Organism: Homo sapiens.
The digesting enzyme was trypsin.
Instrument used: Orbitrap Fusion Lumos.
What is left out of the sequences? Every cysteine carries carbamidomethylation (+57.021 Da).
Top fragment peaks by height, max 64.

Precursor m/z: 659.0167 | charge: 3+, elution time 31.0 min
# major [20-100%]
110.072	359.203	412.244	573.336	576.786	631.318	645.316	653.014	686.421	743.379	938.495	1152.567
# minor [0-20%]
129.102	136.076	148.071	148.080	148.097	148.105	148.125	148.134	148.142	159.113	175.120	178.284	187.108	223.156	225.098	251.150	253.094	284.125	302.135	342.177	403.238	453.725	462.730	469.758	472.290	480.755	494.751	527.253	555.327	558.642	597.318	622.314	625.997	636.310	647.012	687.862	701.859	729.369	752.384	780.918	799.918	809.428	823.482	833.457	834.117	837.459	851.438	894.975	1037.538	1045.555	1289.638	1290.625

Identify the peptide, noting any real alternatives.
ISDLHRESVDHLTIPSR
ID confidence: confident, 99%

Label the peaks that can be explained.
110.072  immonium H
159.113  internal SV-CO
175.120  y1
187.108  internal SV
223.156  internal LH-CO
225.098  internal DH-CO
251.150  internal LH
253.094  internal DH
284.125  internal SVD-H2O
302.135  internal SVD
342.177  y3-NH3
359.203  y3
403.238  y7-H2O 2+
412.244  y7 2+
469.758  y8 2+
472.290  y4
555.327  y5-H2O
573.336  y5
576.786  b10 2+
636.310  b11-H2O 2+
645.316  b11 2+
653.014  prec-H2O 3+
686.421  y6
701.859  b12 2+
743.379  b13-H2O 2+
752.384  b13 2+
799.918  b14-H2O 2+
823.482  y7
851.438  b7
1037.538  b9
1152.567  b10
1289.638  b11

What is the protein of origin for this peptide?
Isoleucine--tRNA ligase, cytoplasmic (IARS1, P41252), residues 495 to 511.

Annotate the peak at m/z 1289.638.
The ion b11 accounts for m/z 1289.638: the first 11 residues (ISDLHRESVDH), charge 1+.